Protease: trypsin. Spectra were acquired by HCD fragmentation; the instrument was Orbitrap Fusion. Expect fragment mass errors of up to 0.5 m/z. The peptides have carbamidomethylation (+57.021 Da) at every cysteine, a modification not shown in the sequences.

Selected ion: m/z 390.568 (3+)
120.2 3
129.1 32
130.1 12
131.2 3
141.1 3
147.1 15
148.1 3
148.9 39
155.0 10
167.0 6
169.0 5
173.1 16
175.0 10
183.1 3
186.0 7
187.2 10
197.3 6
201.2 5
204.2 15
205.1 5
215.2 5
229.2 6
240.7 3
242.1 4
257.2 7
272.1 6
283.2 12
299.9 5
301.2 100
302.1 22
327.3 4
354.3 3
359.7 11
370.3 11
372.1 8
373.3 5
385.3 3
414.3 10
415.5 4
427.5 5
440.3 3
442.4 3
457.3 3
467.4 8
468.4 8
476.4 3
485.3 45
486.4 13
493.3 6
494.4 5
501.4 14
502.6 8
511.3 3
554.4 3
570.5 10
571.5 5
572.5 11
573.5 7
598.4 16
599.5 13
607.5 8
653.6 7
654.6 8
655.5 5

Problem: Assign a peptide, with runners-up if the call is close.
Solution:
1. KGALDIASLPGK (confidence 0.99)

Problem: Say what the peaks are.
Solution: b3++ or y1-H2O+ 129.1, y1+ 147.1, y2+ 204.2, a3+ 229.2, b3+ 257.2, y3-H2O+ 283.2, y3+ 301.2, b4+ 370.3, y4+ 414.3, y4+ isotope 415.5, b5-H2O+ 467.4, b5+ 485.3, b5+ isotope 486.4, y5+ 501.4, y6+ 572.5, b6+ 598.4